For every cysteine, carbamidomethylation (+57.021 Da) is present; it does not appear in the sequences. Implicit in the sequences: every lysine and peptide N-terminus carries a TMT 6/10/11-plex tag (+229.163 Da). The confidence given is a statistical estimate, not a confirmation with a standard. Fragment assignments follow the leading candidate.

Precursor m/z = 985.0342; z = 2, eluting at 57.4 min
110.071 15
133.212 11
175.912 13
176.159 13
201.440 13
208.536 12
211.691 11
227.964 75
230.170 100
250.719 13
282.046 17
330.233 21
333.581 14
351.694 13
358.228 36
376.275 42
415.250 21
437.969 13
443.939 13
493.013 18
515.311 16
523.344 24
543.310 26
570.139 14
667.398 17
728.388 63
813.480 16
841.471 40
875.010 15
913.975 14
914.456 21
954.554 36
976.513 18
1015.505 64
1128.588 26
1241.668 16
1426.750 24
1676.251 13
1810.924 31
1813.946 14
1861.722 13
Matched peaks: y(1) at 376.275 | y(2) at 523.344 | y(4) at 667.398 | y(6) at 914.456 | y(7) at 1015.505 | y(8) at 1128.588 | y(9) at 1241.668 | y(11) at 1426.750 | b(1) at 358.228 | b(2) at 415.250 | b(3) at 543.310 | b(5) at 728.388 | b(6) at 841.471 | b(7) at 954.554 | a(1) at 330.233 | a(3) at 515.311 | a(6) at 813.480 | p-NH3^2+ at 976.513 | whole tag at 230.170
Likeliest peptide: QGQGQIITCSGSFK
Posterior probability: 99%
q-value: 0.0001
From protein: DNA damage-binding protein 1 (pic, Q9XYZ5)
Protein positions: 368-381
Species: Drosophila melanogaster
Order not fixed by the main ion series: G4-Q5, C9-S10, G11-S12

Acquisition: The specimen is from Drosophila melanogaster. Experimental condition: material: embryos; time: 18-24 h after egg laying; extract: anti-HA immunoprecipitation; mixed conditions: BRWD3-HA IP and Oregon-R control IP, 3 replicates each. Protease: trypsin. Note that the data were acquired on Orbitrap Fusion with HCD fragmentation.